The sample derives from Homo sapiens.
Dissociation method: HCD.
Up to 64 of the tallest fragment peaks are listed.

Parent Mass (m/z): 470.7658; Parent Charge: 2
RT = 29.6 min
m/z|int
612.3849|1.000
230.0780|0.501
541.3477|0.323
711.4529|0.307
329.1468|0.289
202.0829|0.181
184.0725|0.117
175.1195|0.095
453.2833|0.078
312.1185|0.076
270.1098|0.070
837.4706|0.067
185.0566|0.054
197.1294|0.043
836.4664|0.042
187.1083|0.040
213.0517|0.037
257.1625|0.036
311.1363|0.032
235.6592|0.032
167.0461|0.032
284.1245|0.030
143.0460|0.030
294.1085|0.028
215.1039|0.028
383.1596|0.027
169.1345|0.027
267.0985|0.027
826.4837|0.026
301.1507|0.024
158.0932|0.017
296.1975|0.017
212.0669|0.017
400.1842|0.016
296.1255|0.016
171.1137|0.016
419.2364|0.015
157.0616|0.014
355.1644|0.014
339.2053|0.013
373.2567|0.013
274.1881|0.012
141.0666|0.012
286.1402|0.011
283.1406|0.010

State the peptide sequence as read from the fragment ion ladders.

The 2+ precursor at m/z 470.7658 corresponds to a neutral mass of 939.517 Da.

y ladder from the C-terminus, baseline water + proton = 19.018:
y1 175.1195: +156.1017 = R
y2 274.1881: +99.0686 = V
y3 373.2567: +99.0686 = V
y5 541.3477: +168.0910 = a mass that would fit A + P
y6 612.3849: +71.0372 = A
y7 711.4529: +99.0680 = V
y8 826.4837: +115.0308 = D
Intact peptide (MH+) less the final y ion: 114.04 = N

b series from the N-terminal end, starting value H+ (1.007):
b2 230.0780: +229.0707 = a mass that would fit D + N
b3 329.1468: +99.0688 = V
b4 400.1842: +71.0374 = A

From these steps alone: NDVA[168.0910]VVR.

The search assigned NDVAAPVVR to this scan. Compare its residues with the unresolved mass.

- AP: calculated 168.090, observed 168.0910
The peptide's calculated mass is 939.514 Da.

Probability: 0.99
Labelled peaks: 158.0932 y1-NH3, 169.1345 int. PV-CO, 171.1137 int. VA, 175.1195 y1, 187.1083 int. DV-CO, 197.1294 int. PV, 202.0829 a2, 212.0669 b2-H2O, 213.0517 b2-NH3, 215.1039 int. DV, 230.0780 b2, 235.6592 y4²⁺, 257.1625 y2-NH3, 274.1881 y2, 286.1402 int. DVA, 296.1975 int. PVV, 301.1507 a3, 311.1363 b3-H2O, 312.1185 b3-NH3, 329.1468 b3, 339.2053 int. VAAP, 373.2567 y3, 383.1596 b4-NH3, 400.1842 b4, 453.2833 y4-NH3, 541.3477 y5, 612.3849 y6, 711.4529 y7, 826.4837 y8